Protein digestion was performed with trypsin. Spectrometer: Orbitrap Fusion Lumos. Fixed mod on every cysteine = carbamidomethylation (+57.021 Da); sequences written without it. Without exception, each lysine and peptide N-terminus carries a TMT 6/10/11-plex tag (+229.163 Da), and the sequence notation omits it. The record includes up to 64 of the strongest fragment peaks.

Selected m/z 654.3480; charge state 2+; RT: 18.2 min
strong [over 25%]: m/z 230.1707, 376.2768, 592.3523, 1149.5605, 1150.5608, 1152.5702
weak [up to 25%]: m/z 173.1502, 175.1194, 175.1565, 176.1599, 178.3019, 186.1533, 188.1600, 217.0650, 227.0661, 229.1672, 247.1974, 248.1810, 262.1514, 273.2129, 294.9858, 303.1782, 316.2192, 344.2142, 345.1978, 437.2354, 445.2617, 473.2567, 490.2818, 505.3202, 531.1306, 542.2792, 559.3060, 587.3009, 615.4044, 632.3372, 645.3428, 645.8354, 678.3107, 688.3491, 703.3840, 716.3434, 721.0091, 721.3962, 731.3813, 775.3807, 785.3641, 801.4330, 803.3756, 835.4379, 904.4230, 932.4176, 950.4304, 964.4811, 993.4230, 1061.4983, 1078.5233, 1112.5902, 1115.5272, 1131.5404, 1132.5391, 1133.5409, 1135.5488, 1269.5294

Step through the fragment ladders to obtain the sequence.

The uncharged mass of the precursor at m/z 654.3480 (2+) is 1306.681 Da.

The y ladder begins at 19.018 (water plus a proton) and is read from the C-terminus:
y1 376.2768: +357.2590 = K(+229.16)
y2 505.3202: +129.0434 = E
y3 592.3523: +87.0321 = S
y4 721.3962: +129.0439 = E
y5 835.4379: +114.0417 = N
y6 964.4811: +129.0432 = E
Subtracting the last y ion from MH+: 343.21 = N with the terminal +229.16

b ladder from the N-terminus, baseline proton = 1.007:
b1 344.2142: +343.2069 = N with the terminal +229.16
b2 473.2567: +129.0425 = E
b3 587.3009: +114.0442 = N
b4 716.3434: +129.0425 = E
b5 803.3756: +87.0322 = S
b6 932.4176: +129.0420 = E
From the last b ion to the whole peptide (MH+ - H2O): 357.26 = K(+229.16)

The match is the peptide NENESEK. Its calculated mass is 1306.677 Da.

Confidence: confident
Annotated peaks: whole tag (230.1707); y1 (376.2768); y3 (592.3523); b1 (344.2142); b2 (473.2567); b4 (716.3434); y5 (835.4379); a2 (445.2617); b3 (587.3009); b6 (932.4176); p-NH3++ (645.8354); b5 (803.3756); y2 (505.3202); y6 (964.4811); y4 (721.3962); a1 (316.2192); a4 (688.3491); a6 (904.4230); a3 (559.3060); p-H2O++ (645.3428); a5 (775.3807); y4-H2O (703.3840); b5-H2O (785.3641)